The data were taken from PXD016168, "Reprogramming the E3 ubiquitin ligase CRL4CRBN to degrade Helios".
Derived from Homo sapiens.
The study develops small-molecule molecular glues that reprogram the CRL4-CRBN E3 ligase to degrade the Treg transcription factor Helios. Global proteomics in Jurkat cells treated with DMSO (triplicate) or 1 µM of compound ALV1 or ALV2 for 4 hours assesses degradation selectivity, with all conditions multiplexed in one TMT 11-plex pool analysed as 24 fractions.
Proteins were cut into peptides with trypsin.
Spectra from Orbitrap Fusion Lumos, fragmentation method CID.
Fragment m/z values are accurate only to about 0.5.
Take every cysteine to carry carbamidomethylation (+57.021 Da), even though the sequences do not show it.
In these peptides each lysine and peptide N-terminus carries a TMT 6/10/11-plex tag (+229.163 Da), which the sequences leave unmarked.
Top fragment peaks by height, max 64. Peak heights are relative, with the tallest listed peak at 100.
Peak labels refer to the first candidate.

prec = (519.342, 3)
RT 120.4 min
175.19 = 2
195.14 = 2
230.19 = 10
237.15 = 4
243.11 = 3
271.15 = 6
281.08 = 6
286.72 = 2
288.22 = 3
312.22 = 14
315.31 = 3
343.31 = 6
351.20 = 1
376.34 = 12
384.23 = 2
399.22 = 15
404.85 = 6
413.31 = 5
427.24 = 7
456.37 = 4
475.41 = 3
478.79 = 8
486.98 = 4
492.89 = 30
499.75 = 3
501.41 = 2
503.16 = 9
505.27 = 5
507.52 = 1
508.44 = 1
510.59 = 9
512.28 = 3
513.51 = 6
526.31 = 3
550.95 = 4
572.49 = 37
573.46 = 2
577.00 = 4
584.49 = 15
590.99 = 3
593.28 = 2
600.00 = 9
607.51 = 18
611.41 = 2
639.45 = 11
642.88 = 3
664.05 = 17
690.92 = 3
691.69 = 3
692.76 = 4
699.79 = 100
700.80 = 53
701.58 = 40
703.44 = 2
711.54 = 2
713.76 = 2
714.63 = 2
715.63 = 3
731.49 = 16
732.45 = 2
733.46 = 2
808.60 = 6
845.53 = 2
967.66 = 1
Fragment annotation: 376.34 [y1], 475.41 [y2], 572.49 [y3], 413.31 [y5^2+], 486.98 [y6^2+], 550.95 [y7^2+], 607.51 [y8^2+], 343.31 [b1], 456.37 [b2], 584.49 [b3], 731.49 [b4], 492.89 [b6^2+], 590.99 [b8^2+], 711.54 [y4-17], 808.60 [y5-17], 315.31 [a1], 573.46 [y3 iso1], 732.45 [b4 iso1]
Leading candidate: ILQFPRPVK
Confidence in the match: 0.99
Could also be: none
Formula: C69[13C]8H128N16[15N]2O15; Intensity explained: 30%; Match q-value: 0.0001; From protein: Mitogen-activated protein kinase kinase kinase 2 (MAP3K2, Q9Y2U5); Protein's organism: Homo sapiens; Measured neutral mass: 1555.004 Da